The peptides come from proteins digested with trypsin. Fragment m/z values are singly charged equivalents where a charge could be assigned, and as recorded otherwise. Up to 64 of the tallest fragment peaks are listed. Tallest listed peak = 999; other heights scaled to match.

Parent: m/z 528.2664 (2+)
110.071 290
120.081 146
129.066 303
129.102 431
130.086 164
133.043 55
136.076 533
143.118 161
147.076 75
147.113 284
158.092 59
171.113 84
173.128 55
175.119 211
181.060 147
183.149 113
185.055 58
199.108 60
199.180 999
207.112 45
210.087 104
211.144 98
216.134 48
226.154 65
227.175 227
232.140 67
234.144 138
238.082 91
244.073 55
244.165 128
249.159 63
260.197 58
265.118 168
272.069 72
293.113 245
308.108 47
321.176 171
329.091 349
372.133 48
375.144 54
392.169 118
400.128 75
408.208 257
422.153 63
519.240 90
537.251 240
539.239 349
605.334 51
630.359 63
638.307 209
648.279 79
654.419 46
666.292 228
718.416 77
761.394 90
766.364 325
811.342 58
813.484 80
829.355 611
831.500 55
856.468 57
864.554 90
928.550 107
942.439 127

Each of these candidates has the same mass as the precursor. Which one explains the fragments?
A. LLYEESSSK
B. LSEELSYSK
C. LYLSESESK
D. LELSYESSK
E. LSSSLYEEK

LLYEESSSK, listed as A.

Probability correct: 0.99
Annotated peaks: y1-H2O = 129.102, y1-NH3 = 130.086, immonium Y = 136.076, y1 = 147.113, a2 = 199.180, y2-H2O = 216.134, b2 = 227.175, y2 = 234.144, internal YE-CO = 265.118, internal YE = 293.113, y3 = 321.176, y4 = 408.208, internal YEE = 422.153, y5-H2O = 519.240, y5 = 537.251, y6-H2O = 648.279, y6 = 666.292, y7-H2O = 811.342, y7 = 829.355, y8 = 942.439